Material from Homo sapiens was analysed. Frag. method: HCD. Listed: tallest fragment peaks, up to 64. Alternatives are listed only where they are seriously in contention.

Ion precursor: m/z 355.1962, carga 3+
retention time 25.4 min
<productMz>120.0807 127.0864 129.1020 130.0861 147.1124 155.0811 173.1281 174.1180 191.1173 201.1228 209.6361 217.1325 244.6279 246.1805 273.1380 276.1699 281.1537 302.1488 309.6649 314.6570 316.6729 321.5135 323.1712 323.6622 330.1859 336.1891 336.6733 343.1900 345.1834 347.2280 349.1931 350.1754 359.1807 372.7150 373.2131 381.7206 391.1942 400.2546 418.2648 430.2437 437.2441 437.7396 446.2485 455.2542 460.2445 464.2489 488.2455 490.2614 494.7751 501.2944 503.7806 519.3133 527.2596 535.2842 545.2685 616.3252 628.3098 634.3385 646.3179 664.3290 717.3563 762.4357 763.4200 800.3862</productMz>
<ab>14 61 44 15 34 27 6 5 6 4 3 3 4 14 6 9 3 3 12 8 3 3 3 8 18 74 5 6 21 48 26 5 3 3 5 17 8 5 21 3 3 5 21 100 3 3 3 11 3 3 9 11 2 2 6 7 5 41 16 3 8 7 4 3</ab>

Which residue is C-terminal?
K, that is, lysine.

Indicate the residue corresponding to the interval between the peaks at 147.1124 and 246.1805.
gap=99.0681; residue=valine (V); residue mass=99.0684

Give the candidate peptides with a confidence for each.
GPFKDTATVK
Probability correct: 99%

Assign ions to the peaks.
120.0807 is imm. F, 127.0864 is a2, 129.1020 is y1-H2O, 130.0861 is y1-NH3, 147.1124 is y1, 155.0811 is b2, 174.1180 is y3^2+, 201.1228 is y4-NH3^2+, 209.6361 is y4^2+, 246.1805 is y2, 273.1380 is b5^2+, 276.1699 is int(FK), 302.1488 is b3, 314.6570 is b6-H2O^2+, 323.6622 is b6^2+, 336.1891 is y9^3+, 347.2280 is y3, 349.1931 is p-H2O^3+, 350.1754 is b7-H2O^2+, 359.1807 is b7^2+, 372.7150 is y7-H2O^2+, 381.7206 is y7^2+, 391.1942 is int(FKD), 400.2546 is y4-H2O, 418.2648 is y4, 430.2437 is b4, 446.2485 is y8-H2O^2+, 455.2542 is y8^2+, 488.2455 is int(PFKD), 494.7751 is y9-H2O^2+, 503.7806 is y9^2+, 519.3133 is y5, 527.2596 is b5-H2O, 545.2685 is b5, 616.3252 is y6-H2O, 628.3098 is b6-H2O, 634.3385 is y6, 646.3179 is b6, 717.3563 is b7, 762.4357 is y7, 800.3862 is b8-H2O